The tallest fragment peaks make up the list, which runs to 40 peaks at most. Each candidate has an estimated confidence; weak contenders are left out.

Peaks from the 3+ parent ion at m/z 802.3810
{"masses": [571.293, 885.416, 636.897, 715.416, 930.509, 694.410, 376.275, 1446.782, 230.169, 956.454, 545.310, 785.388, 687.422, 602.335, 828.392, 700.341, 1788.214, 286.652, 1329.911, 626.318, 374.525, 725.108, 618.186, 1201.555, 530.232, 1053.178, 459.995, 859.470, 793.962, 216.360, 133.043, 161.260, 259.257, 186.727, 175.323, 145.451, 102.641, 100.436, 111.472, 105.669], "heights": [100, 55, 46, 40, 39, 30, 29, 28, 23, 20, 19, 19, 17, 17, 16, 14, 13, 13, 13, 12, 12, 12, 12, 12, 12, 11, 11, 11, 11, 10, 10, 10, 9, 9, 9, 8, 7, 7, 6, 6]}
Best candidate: [+229.1629]-SLDGLSGAC[+57.0215]GGTGSAGGAEPGAGGGR
Estimated probability: 90%
Modifications: a TMT 6/10/11-plex tag on the N-terminus and carbamidomethylation on C9
Calculated monoisotopic mass: 2404.1240 Da
Matched intensity: 52%
Bond coverage: 11 of 25
Source protein: Uncharacterized protein (BORCS6, A0ABI8AJE4)
Protein's organism: Felis catus
Measured neutral mass: 2404.121 Da
Order not shown by the fragments: S1-D3, S6-G7, C9-G11, T12-S14, G17-A18, P20-R26
Ions assigned: 571.293 (y7); 700.341 (y8); 828.392 (y10); 885.416 (y11); 956.454 (y12); 1201.555 (y15); 545.310 (b3); 602.335 (b4); 715.416 (b5); 859.470 (b7); 930.509 (b8); 687.422 (a5); 133.043 (C(cam) immonium); 230.169 (cleaved tag)

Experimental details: Source organism: Felis catus. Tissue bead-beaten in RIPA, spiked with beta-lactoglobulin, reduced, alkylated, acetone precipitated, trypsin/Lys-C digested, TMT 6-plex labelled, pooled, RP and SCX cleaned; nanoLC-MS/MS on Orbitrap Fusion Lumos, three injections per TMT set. Sample conditions: material: kidney cortex. Digestion was done with trypsin. The spectra were recorded on Orbitrap Fusion Lumos.